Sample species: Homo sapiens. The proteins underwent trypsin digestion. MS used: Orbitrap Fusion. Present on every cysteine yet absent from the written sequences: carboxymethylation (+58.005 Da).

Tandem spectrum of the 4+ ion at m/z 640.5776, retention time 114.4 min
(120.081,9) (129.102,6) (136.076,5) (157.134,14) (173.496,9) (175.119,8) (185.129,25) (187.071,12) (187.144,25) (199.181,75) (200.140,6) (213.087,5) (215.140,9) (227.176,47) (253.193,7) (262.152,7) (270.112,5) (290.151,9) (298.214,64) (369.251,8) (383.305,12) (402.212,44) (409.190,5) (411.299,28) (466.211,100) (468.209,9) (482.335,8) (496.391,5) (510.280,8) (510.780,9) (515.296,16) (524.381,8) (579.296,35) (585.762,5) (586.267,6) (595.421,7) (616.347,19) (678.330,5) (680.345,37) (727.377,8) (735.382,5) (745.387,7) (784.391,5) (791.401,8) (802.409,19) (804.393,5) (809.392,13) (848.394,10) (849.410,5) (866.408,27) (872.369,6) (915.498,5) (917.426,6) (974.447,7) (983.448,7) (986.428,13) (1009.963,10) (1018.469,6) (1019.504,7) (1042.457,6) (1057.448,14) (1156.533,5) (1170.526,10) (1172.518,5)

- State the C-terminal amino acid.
  That is arginine (R).

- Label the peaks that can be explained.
  120.081  immonium F
157.134  internal IA-CO
175.119  y_1+
185.129  internal IA
187.071  internal GE
187.144  internal TL-CO
199.181  a_2+
215.140  internal TL
227.176  b_2+
262.152  y_2+
290.151  y_5++
298.214  b_3+
369.251  internal ALLA
383.305  a_4+
402.212  y_4-CH4SO+
409.190  y_3+
411.299  b_4+
466.211  y_4+
496.391  a_5+
515.296  y_5-CH4SO+
524.381  b_5+
579.296  y_5+
595.421  b_6+
616.347  y_6-CH4SO+
680.345  y_6+
745.387  y_7-CH4SO+
802.409  y_8-CH4SO+
809.392  y_7+
848.394  y_8-H2O+
866.408  y_8+
915.498  y_9-CH4SO+
974.447  y_18-NH3++
1009.963  y_19-NH3++
1018.469  y_19++

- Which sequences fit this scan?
  1) LIALLANGEFHSGEQLGETLGM[Oxidation]SR 0.99

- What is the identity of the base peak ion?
  Ion: y_4+. m/z: 466.211. Corresponds to the last 4 residues (GMSR), charge 1+.

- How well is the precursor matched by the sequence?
  Error +0.5 ppm vs. calculated m/z 640.5772.

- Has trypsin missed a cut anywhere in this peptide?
  It has none.